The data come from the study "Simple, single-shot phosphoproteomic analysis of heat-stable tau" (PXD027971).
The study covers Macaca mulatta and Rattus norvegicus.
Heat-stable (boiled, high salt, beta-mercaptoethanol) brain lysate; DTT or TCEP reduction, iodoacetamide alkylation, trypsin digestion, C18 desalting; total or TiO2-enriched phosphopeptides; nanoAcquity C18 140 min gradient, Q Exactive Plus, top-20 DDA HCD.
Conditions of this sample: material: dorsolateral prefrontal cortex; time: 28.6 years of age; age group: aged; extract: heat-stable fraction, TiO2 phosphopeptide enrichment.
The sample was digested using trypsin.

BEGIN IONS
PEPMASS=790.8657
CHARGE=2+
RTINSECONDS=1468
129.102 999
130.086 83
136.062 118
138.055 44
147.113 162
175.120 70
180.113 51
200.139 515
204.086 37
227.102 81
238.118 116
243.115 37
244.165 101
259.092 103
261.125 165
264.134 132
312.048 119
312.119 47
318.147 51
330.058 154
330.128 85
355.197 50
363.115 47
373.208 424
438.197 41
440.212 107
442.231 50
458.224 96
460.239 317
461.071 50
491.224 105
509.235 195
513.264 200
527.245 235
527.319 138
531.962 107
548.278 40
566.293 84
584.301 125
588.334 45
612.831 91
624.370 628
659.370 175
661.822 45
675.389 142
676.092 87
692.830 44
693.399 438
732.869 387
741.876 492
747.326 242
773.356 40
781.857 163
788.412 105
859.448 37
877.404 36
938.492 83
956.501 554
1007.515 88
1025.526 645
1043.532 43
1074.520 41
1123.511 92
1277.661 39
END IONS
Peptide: EEAKS[+79.9663]PAEAKSPEK
Est. probability: 99%
Modifications: phosphorylation on S5
Elemental formula: C63H106N17O28P
Calculated monoisotopic mass: 1579.7131 Da
Bonds covered: 11 of 13
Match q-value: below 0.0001
Neutral mass: 1579.717 Da
Explained peaks: 129.102: y1-H2O | 130.086: y1-NH3 | 147.113: y1 | 200.139: AK internal | 227.102: PE internal | 259.092: b2 | 312.119: b3-H2O | 330.128: b3 | 355.197: y3-H2O | 373.208: y3 | 440.212: b4-H2O | 442.231: y4-H2O | 458.224: b4 | 460.239: y4 | 513.264: y10-H3PO4²⁺ | 527.245: b5-H3PO4 | 584.301: PAEAKS internal | 588.334: y5 | 612.831: y12-H3PO4²⁺ | 659.370: y6 | 661.822: y12²⁺ | 741.876: prec-H3PO4²⁺ | 781.857: prec-H2O²⁺ | 788.412: y7 | 859.448: y8 | 938.492: y9-H2O | 956.501: y9 | 1025.526: y10-H3PO4